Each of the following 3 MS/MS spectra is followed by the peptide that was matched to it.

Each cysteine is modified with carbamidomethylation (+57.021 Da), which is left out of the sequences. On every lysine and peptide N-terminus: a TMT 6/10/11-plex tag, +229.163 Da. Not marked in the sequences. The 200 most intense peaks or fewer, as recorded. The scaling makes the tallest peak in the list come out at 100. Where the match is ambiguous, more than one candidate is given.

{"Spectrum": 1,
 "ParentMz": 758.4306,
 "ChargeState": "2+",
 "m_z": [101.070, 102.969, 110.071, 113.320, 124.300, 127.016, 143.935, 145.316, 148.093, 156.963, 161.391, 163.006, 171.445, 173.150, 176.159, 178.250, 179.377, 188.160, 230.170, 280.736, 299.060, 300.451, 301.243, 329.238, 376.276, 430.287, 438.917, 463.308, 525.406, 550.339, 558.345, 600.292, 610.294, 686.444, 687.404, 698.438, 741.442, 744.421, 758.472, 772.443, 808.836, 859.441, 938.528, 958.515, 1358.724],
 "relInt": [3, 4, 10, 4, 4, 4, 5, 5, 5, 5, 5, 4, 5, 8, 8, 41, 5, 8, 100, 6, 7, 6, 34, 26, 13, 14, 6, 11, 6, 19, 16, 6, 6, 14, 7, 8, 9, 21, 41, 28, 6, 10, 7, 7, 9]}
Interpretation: VTQVDGHSSK
Confidence: 0.99
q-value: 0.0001; Organism: Homo sapiens
Fragment ions: y1 +K = 376.276 | y2 +S = 463.308 | y3 +S = 550.339 | y4 +H = 687.404 | y5 +G = 744.421 | y6 +D = 859.441 | y7 +V = 958.515 | b1 +V = 329.238 | b2 +T = 430.287 | b3 +Q = 558.345 | b5 +VD = 772.443 | a1 = 301.243 | immonium Q = 101.070 | immonium H = 110.071 | cleaved tag = 230.170

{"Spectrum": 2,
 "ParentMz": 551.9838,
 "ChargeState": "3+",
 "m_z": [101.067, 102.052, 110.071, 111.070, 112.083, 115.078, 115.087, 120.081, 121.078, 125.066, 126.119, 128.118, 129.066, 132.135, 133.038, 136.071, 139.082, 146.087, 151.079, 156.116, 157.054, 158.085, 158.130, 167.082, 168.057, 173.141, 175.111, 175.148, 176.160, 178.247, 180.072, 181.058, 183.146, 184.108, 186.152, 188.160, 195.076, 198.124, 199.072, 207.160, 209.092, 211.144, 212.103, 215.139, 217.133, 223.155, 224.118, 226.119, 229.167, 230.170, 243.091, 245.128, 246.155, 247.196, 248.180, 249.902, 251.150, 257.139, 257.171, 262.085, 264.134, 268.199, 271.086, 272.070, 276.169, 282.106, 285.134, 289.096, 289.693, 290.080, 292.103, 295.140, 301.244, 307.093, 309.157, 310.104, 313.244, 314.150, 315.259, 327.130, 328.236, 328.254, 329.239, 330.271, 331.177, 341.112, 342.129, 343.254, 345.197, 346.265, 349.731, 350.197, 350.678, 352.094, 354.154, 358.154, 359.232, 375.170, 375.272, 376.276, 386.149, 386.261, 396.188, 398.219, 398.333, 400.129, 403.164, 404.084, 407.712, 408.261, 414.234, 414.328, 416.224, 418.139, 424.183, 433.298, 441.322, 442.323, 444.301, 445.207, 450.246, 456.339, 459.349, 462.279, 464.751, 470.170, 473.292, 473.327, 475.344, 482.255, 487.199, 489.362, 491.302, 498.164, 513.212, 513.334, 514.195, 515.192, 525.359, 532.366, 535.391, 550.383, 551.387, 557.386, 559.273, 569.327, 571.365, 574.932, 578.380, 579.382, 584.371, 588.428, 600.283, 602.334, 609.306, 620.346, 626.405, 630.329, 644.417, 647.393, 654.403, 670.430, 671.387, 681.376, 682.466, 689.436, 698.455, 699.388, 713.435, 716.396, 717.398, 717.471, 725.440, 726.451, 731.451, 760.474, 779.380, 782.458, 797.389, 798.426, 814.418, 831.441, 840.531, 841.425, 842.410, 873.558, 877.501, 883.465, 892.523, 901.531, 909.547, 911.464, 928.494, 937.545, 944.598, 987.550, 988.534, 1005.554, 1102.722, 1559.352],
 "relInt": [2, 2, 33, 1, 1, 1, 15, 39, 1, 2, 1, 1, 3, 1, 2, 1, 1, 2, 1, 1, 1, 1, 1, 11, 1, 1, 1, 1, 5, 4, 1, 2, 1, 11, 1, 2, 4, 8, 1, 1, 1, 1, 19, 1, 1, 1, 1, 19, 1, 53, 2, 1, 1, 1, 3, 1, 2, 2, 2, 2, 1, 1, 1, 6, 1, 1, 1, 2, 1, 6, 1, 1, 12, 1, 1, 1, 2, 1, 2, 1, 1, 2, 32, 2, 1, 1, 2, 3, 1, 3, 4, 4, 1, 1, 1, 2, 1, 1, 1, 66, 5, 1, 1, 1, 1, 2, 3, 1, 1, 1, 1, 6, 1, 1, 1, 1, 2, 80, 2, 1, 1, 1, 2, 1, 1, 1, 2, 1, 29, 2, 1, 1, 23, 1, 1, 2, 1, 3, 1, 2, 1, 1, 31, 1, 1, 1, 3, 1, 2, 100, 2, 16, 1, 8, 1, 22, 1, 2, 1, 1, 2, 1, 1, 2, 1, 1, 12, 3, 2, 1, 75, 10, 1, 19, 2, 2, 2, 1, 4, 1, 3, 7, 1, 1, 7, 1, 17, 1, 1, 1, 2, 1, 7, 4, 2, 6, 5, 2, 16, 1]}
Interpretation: VLHFPNPEDK
Confidence: 0.99
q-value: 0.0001; Organism: Homo sapiens
Fragment ions: y1 +K = 376.276 | y2 +D = 491.302 | y2++ = 246.155 | y3 +E = 620.346 | y4 +P = 717.398 | y5 +N = 831.441 | y5++ = 416.224 | y6 +P = 928.494 | y6++ = 464.751 | b1 +V = 329.239 | b2 +L = 442.323 | b3 +H = 579.382 | b4 +F = 726.451 | b6 +PN = 937.545 | y2-H2O = 473.292 | y3-H2O = 602.334 | y4-H2O = 699.388 | y4-H2O++ = 350.197 | y5-NH3 = 814.418 | y5-NH3++ = 407.712 | y6-NH3 = 911.464 | a1 = 301.244 | a2 = 414.328 | a4 = 698.455 | a6 = 909.547 | int(PN-CO) = 184.108 | int(PN) = 212.103 | int(FP-CO) = 217.133 | int(LH-CO) = 223.155 | int(FP) = 245.128 | int(LH) = 251.150 | int(HF-CO) = 257.139 | int(HF) = 285.134 | int(PNP) = 309.157 | int(PED) = 342.129 | int(LHF) = 398.219 | immonium H = 110.071 | immonium F = 120.081 | cleaved tag = 230.170 | tag reporter = 126.119

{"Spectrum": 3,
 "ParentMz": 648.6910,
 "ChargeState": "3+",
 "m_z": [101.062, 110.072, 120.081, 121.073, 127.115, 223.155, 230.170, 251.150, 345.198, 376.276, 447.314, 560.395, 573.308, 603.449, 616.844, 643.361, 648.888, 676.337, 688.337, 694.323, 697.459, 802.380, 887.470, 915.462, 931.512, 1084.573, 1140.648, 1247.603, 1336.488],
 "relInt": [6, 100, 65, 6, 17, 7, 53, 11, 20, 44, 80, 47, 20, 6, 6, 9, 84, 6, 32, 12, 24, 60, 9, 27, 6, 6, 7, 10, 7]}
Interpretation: DLDDNLFGQHLAK
Confidence: 0.99
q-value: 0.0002; Organism: Homo sapiens
Fragment ions: y1 +K = 376.276 | y2 +A = 447.314 | y3 +L = 560.395 | y4 +H = 697.459 | b1 +D = 345.198 | b3 +LD = 573.308 | b4 +D = 688.337 | b5 +N = 802.380 | b6 +L = 915.462 | b9 +FGQ = 1247.603 | a6 = 887.470 | int(HL-CO) = 223.155 | int(HL) = 251.150 | immonium H = 110.072 | immonium F = 120.081 | cleaved tag = 230.170

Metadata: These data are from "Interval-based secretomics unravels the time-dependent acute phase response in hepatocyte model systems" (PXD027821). The sample material stems from Homo sapiens. enzyme=trypsin. MS instrument: Q Exactive.